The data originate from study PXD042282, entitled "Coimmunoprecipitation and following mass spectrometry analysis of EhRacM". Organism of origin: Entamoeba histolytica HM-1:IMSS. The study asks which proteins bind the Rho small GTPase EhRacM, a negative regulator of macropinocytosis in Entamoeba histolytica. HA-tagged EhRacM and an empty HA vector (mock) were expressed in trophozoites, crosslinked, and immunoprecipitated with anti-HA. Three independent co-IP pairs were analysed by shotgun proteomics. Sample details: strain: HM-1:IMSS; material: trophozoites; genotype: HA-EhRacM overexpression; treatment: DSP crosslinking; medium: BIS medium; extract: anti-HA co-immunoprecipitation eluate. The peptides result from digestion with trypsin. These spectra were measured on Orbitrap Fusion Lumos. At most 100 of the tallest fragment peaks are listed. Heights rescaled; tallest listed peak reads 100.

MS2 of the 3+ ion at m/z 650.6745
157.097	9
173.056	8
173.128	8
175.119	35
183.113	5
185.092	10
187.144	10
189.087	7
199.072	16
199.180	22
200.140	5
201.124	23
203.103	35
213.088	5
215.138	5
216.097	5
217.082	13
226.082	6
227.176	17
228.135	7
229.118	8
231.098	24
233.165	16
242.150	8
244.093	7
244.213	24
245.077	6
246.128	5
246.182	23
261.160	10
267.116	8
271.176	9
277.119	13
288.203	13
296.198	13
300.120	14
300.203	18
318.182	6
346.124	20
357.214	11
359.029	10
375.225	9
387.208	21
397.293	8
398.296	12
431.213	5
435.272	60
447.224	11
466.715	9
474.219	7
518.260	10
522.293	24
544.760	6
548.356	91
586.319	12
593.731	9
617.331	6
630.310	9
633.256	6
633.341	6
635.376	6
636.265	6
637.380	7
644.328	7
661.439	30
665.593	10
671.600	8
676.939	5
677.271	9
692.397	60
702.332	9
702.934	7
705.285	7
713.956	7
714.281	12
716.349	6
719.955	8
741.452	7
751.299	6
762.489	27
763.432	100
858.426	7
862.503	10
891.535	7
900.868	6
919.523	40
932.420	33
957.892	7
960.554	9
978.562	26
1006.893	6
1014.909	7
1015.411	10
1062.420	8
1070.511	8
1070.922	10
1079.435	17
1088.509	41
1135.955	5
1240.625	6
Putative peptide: TEDLKETDVGVAGLFEVK 0.99
Modified residues: none
Formula: C86H140N20O31
Precursor mass error: +1.2 ppm
Cleavages seen: 12 of 17
Protein: T-complex protein 1 subunit gamma (EHI_158250, C4M2E4)
Taxon: Entamoeba histolytica
Observed mass: 1949.002 Da
Annotation: y7 763.43, y6 692.40, b10 1088.51, y9 919.52, a2 203.10, b8 932.42, b2 231.10, y4 522.29, y2 246.18, b3 346.12, y3-H2O 357.21, internal-GLFE 447.22, y8 862.50, b8(2+) 466.72, y3 375.23, b10-H2O 1070.51, internal-AGL 242.15, internal-KETD 474.22, internal-GVA 228.14, y5 635.38, internal-GLF 318.18, b6 716.35, b10(2+) 544.76, b2-H2O 213.09